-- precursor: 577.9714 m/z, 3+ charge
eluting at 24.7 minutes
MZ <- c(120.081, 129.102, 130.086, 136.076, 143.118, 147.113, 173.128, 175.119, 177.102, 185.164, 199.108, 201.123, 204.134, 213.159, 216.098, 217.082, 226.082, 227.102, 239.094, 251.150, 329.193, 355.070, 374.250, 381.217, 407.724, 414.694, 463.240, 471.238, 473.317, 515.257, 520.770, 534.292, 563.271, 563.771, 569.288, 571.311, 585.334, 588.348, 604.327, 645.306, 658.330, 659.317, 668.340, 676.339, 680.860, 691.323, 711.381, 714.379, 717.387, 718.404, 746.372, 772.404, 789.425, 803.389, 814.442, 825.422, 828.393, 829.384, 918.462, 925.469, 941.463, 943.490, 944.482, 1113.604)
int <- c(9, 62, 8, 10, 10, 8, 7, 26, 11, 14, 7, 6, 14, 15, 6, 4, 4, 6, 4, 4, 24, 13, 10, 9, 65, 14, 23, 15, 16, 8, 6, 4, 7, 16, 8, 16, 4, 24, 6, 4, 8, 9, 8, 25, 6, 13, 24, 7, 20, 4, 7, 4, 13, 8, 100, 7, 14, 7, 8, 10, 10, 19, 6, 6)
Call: GFKNTAGIEPEDVAKR
Match confidence: very high
Intensity explained: 51%
Backbone bonds with an ion: 9 of 15
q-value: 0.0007
Observed mass: 1730.892 Da
Order not shown by the fragments: G1-A6, A14-K15
Fragment matches: 120.08 (imm(F)), 175.12 (y1), 177.10 (a2), 199.11 (int. EP-CO), 216.10 (int. NT), 227.10 (int. EP), 374.25 (y3), 407.72 (y7^2), 463.24 (y8-H2O^2), 473.32 (y4), 571.31 (y5-NH3), 588.35 (y5), 658.33 (b7-H2O), 659.32 (b7-NH3), 676.34 (b7), 717.39 (y6), 772.40 (b8-NH3), 789.43 (b8), 814.44 (y7), 918.46 (b9), 925.47 (y8-H2O), 943.49 (y8), 1113.60 (y10)

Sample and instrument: Proteogenomic comparison of the nitrogen-fixing actinobacterium Frankia alni in symbiosis (Alnus glutinosa root nodules, 21 days after inoculation) with nitrogen-replete pure cultures grown on propionate and ammonium. Proteins were quantified by spectral counting to find those more or less abundant in nodules. Conditions of this sample: organism: Frankia alni; strain: ACN14a. The peptides come from proteins digested with trypsin. Instrument for these spectra: Q Exactive HF.